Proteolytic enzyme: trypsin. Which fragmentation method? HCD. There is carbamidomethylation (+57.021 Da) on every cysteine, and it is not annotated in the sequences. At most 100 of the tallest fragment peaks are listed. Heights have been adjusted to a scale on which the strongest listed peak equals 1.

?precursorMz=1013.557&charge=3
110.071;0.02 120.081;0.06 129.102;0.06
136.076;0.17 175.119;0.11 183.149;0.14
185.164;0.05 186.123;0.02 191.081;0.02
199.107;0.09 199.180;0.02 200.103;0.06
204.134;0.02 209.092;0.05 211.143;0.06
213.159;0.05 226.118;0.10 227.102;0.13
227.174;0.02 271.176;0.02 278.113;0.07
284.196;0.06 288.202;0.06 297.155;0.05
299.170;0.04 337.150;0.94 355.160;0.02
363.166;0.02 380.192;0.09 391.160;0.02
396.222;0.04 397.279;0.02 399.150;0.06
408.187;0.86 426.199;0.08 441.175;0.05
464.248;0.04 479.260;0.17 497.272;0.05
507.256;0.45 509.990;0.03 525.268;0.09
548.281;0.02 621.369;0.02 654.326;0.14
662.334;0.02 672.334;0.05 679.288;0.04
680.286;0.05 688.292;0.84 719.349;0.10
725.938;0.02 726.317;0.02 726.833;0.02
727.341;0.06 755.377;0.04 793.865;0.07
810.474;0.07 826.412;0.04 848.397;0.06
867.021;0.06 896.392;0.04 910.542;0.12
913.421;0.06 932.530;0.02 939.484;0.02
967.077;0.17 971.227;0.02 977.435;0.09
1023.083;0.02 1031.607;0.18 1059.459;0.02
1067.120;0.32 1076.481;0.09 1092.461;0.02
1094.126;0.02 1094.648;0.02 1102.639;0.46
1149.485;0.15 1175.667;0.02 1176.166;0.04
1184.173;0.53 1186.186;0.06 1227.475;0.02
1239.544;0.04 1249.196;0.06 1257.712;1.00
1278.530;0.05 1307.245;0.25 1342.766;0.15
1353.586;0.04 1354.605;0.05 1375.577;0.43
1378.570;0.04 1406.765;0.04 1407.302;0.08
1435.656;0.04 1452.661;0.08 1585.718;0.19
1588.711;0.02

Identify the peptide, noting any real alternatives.
  EPQAVFYAAEISIGLFFLHKRGIIYR: 0.98

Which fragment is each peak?
175.12 = y_1, 621.37 = y_5, 810.47 = y_13(2+), 867.02 = y_14(2+), 910.54 = y_15(2+), 967.08 = y_16(2+), 1031.61 = y_17(2+), 1067.12 = y_18(2+), 1102.64 = y_19(2+), 1184.17 = y_20(2+), 1257.71 = y_21(2+), 1307.25 = y_22(2+), 1342.77 = y_23(2+), 1406.77 = y_24(2+), 227.10 = b_2, 355.16 = b_3, 426.20 = b_4, 525.27 = b_5, 672.33 = b_6, 1023.08 = y_17-NH3(2+), 1094.13 = y_19-NH3(2+), 1175.67 = y_20-NH3(2+), 1249.20 = y_21-NH3(2+), 209.09 = b_2-H2O, 337.15 = b_3-H2O, 408.19 = b_4-H2O, 507.26 = b_5-H2O, 654.33 = b_6-H2O, 199.11 = a_2, 497.27 = a_5, 199.18 = II-CO internal, 200.10 = QA internal, 226.12 = PQ internal, 227.17 = II internal, 284.20 = IGL internal, 297.16 = PQA internal, 299.17 = QAV internal, 396.22 = PQAV internal, 110.07 = H immonium, 120.08 = F immonium, 136.08 = Y immonium, 1176.17 = y_20-NH3(2+) isotope